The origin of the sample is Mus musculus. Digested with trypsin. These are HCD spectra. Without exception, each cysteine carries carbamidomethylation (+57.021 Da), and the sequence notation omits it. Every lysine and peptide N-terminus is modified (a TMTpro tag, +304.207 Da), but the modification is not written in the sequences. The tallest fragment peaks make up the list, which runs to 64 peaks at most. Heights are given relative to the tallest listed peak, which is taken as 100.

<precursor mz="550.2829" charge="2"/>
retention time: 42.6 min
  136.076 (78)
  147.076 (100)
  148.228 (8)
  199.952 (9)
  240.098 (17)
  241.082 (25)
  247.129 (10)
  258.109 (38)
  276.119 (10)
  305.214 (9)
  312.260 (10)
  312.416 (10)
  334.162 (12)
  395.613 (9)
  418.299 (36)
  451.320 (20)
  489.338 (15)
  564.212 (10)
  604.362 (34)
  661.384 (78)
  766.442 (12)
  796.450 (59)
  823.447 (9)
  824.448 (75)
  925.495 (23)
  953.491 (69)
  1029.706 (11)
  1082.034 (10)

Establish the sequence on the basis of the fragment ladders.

With a charge of 2+, the precursor at m/z 550.2829 amounts to 1098.551 Da as a neutral molecule.

b series, read from the N-terminus, beginning at a proton (1.007):
b1 418.299: +417.292 = L/I with the terminal +304.21
b2 489.338: +71.039 = A
b3 604.362: +115.024 = D
b4 661.384: +57.022 = G
b5 824.448: +163.064 = Y
b6 953.491: +129.043 = E
Final b -> MH+ less water: 128.06 = Q

The matched peptide reads IADGYEQ and has a calculated mass of 1098.552 Da. Telling L from I takes more than these masses.

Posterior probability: 0.99
Fragment ions:
imm Y: 136.076
y1: 147.076
y2-H2O: 258.109
y2: 276.119
tag ion: 305.214
b1: 418.299
b2: 489.338
b3: 604.362
b4: 661.384
a5: 796.450
b5: 824.448
a6: 925.495
b6: 953.491